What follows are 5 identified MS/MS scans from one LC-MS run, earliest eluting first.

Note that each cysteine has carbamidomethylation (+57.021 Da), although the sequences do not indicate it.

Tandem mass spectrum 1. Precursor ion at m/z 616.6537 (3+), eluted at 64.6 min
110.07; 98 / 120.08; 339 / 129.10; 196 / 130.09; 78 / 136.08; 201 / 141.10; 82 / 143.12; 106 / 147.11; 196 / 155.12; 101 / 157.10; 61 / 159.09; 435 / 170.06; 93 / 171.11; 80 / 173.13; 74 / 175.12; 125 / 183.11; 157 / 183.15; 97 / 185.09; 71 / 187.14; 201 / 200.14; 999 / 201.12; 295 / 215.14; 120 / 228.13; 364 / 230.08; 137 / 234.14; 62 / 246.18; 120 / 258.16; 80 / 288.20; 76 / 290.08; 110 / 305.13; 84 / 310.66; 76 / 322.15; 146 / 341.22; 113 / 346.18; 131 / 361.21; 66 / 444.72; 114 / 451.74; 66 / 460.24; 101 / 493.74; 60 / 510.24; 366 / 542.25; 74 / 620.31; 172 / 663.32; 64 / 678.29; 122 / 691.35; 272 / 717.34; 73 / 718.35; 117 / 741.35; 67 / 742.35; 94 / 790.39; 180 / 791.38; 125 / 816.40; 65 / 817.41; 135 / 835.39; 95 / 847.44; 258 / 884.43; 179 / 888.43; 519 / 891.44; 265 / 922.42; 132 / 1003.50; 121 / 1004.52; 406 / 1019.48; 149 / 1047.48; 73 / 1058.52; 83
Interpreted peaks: 147.11 y1, 678.29 y6, 791.38 y7, 888.43 y8, 444.72 y8++, 620.31 b7, 310.66 b7++, 691.35 b8, 346.18 b8++, 847.44 b10, 129.10 y1-H2O, 130.09 y1-NH3, 200.14 y2-H2O, 201.12 y2-NH3, 228.13 int(AVG), 341.22 int(AVGI), 542.25 int(PLSED), 110.07 H immonium
Match: HVSPAGAAVGIPLSEDEAK
Confidence: fairly high, 90%
Other candidates: none
Matched intensity: 41%
Source protein: Bifunctional purine biosynthesis protein ATIC (ATIC, P31939)
Precursor neutral mass: 1846.939 Da
Order taken from the database: H1-A7, V9-G10, S14-A18

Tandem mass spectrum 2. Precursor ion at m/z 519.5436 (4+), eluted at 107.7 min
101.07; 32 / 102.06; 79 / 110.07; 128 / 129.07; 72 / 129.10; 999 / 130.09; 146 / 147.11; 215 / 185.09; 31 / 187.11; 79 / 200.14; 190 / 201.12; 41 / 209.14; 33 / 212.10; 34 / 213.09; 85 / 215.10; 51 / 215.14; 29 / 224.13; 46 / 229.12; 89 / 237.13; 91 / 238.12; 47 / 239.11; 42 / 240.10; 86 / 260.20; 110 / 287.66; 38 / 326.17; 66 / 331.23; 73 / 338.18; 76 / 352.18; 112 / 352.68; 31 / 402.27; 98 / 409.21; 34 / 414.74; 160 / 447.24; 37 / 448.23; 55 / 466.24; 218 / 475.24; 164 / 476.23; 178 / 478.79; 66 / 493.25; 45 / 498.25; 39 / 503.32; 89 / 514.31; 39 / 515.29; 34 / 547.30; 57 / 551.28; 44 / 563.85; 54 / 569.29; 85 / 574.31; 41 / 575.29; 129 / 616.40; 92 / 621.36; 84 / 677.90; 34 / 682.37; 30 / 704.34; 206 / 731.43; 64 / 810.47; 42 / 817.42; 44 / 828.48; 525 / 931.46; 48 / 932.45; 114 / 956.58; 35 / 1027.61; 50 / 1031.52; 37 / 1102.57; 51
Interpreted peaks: 147.11 y1, 260.20 y2, 331.23 y3, 402.27 y4, 503.32 y5, 616.40 y6, 731.43 y7, 828.48 y8, 414.74 y8++, 956.58 y9, 478.79 y9++, 1027.61 y10, 514.31 y10++, 563.85 y11++, 621.36 y12++, 677.90 y13++, 493.25 b4, 475.24 b8++, 129.10 y1-H2O, 130.09 y1-NH3, 810.47 y8-H2O, 239.11 b2-H2O, 240.10 b2-NH3, 338.18 b3-H2O, 476.23 b4-NH3, 238.12 b4-H2O++, 574.31 b5-H2O, 575.29 b5-NH3, 287.66 b5-H2O++, 704.34 b6-NH3, 352.18 b6-H2O++, 352.68 b6-NH3++, 817.42 b7-NH3, 931.46 b8-H2O, 932.45 b8-NH3, 466.24 b8-H2O++, 1031.52 b9-NH3, 1102.57 b10-NH3, 551.28 b10-H2O++, 101.07 a1, 515.29 parent-NH3++++, 185.09 int(PD-CO), 187.11 int(DV-CO), 200.14 int(AK), 201.12 int(VE-CO), 209.14 int(VH-CO), 213.09 int(PD), 215.10 int(DV), 215.14 int(LT), 229.12 int(VE), 237.13 int(VH), 326.17 int(PDL), 498.25 int(PDLTA), 569.29 int(PDLTAA), 102.06 E immonium, 110.07 H immonium
Match: QQVHVELDVAKPDLTAALK
Confidence: high, 99%
Other candidates: none
Matched intensity: 94%
Source protein: Glial fibrillary acidic protein (GFAP, P14136)
Precursor neutral mass: 2074.145 Da
Order taken from the database: Q1-H4, V5-E6

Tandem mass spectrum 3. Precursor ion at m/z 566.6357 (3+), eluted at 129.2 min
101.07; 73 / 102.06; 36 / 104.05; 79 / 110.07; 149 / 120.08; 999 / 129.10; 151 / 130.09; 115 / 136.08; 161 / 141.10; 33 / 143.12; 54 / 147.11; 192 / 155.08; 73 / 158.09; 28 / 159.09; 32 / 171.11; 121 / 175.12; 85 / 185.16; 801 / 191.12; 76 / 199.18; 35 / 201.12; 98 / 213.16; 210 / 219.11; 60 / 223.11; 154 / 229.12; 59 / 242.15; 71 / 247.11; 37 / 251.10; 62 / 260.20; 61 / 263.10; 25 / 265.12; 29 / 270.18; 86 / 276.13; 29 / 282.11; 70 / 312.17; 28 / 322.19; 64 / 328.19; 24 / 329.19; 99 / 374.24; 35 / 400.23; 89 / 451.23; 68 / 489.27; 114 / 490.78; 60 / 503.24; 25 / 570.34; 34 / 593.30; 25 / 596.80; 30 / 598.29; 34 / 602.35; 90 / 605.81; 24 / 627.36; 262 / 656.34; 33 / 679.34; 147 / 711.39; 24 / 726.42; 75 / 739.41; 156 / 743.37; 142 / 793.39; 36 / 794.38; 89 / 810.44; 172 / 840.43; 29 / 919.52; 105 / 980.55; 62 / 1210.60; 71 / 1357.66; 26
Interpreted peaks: 147.11 y1, 260.20 y2, 739.41 y6, 1357.66 y12, 679.34 y12++, 743.37 y14++, 213.16 b2, 270.18 b3, 129.10 y1-H2O, 130.09 y1-NH3, 656.34 b7-H2O, 185.16 a2, 143.12 int(IG-CO), 171.11 int(IG), 201.12 int(EV-CO), 229.12 int(EV), 242.15 int(IGA), 102.06 E immonium, 104.05 M immonium, 120.08 F immonium, 136.08 Y immonium
Match: VIGAGEFGEVYKGMLK
Confidence: fairly high, 90%
Other candidates: none
Matched intensity: 57%
Source protein: Ephrin type-A receptor 2 (EPHA2, P29317)
Precursor neutral mass: 1696.885 Da
Order taken from the database: V1-I2, G5-V10, Y11-M14

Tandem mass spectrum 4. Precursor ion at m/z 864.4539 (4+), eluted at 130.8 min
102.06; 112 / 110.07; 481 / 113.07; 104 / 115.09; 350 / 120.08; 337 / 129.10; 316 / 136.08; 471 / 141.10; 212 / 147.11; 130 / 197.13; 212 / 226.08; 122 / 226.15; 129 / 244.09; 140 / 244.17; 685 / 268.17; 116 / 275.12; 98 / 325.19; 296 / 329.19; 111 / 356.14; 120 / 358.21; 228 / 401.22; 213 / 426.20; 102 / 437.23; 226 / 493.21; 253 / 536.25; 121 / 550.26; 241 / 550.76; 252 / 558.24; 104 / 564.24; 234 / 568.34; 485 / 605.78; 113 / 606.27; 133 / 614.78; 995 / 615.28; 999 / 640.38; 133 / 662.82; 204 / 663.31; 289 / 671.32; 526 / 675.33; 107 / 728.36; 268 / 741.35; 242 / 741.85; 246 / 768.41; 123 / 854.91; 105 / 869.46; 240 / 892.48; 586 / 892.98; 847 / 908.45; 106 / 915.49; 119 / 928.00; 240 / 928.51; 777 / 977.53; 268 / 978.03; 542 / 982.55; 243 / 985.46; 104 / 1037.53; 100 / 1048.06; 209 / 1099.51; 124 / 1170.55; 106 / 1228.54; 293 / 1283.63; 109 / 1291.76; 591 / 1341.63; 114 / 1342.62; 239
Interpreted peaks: 147.11 y1, 244.17 y2, 358.21 y3, 437.23 b3, 675.33 b5, 985.46 b7, 1099.51 b8, 550.26 b8++, 1228.54 b9, 614.78 b9++, 1341.63 b10, 671.32 b10++, 129.10 y1-H2O, 226.15 y2-H2O, 605.78 b9-H2O++, 606.27 b9-NH3++, 662.82 b10-NH3++, 268.17 int(VAP), 325.19 int(LNP), 356.14 int(PEE), 493.21 int(PEEH), 102.06 E immonium, 110.07 H immonium, 120.08 F immonium, 136.08 Y immonium, 550.76 b8++ 13C, 615.28 b9++ 13C
Match: IWHHTFYNELRVAPEEHPVLLTEATLNPK
Confidence: fairly high, 90%
Other candidates: none
Matched intensity: 46%
Source protein: POTE ankyrin domain family member F (POTEF, A5A3E0)
Precursor neutral mass: 3453.786 Da
Order taken from the database: I1-H3, H4-T5, F6-Y7, R11-L26

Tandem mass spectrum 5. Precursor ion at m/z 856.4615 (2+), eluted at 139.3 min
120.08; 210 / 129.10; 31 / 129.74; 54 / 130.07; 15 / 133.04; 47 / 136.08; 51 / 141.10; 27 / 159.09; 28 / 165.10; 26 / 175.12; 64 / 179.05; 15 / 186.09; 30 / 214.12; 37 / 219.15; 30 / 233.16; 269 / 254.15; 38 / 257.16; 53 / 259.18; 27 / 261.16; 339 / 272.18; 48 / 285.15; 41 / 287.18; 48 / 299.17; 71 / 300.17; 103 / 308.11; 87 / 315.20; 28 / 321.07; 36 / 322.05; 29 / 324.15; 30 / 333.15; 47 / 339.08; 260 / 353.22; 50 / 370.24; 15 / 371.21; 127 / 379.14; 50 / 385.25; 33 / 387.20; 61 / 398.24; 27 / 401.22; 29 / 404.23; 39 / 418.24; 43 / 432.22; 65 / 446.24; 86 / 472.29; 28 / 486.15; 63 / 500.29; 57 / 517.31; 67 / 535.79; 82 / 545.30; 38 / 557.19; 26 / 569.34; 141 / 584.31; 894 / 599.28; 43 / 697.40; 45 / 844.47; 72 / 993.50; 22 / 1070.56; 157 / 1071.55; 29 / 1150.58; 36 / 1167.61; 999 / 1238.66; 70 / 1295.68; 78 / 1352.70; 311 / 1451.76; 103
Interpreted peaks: 175.12 y1, 385.25 y3, 472.29 y4, 569.34 y5, 697.40 y6, 844.47 y7, 1070.56 y9, 535.79 y9++, 1167.61 y10, 584.31 y10++, 1238.66 y11, 1295.68 y12, 1352.70 y13, 1451.76 y14, 261.16 b2, 545.30 b6, 1150.58 y10-NH3, 233.16 a2, 517.31 a6, 186.09 int(GGA), 214.12 int(VGG), 285.15 int(VGGA), 324.15 int(PPE), 599.28 int(PPEFQ), 120.08 F immonium
Match: LFVGGAPPEFQPSPLR
Confidence: high, 99%
Other candidates: none
Matched intensity: 68%
Source protein: Laminin subunit alpha-2 (LAMA2, P24043)
Precursor neutral mass: 1710.908 Da
Order taken from the database: L1-F2, P8-E9, P14-L15

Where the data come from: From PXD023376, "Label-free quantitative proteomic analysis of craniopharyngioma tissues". The biological material was derived from Homo sapiens. Label-free proteomic comparison of the two craniopharyngioma subtypes, adamantinomatous (ACP) and papillary (PCP), using frozen tumor tissue. Six ACP and six PCP tumors were each analysed by single-run LC-MS/MS to find subtype-associated protein changes. Frozen tumor tissue digested with trypsin; label-free nanoLC-MS/MS on Ultimate 3000 RSLC with EASY-Spray C18 50 cm column coupled to Q Exactive Plus, data-dependent top-15 HCD acquisition. Sample details: material: tumor tissue; clinical group: adamantinomatous craniopharyngioma. Peptides were generated by digestion with trypsin. Instrument = Q Exactive Plus; fragmentation = HCD.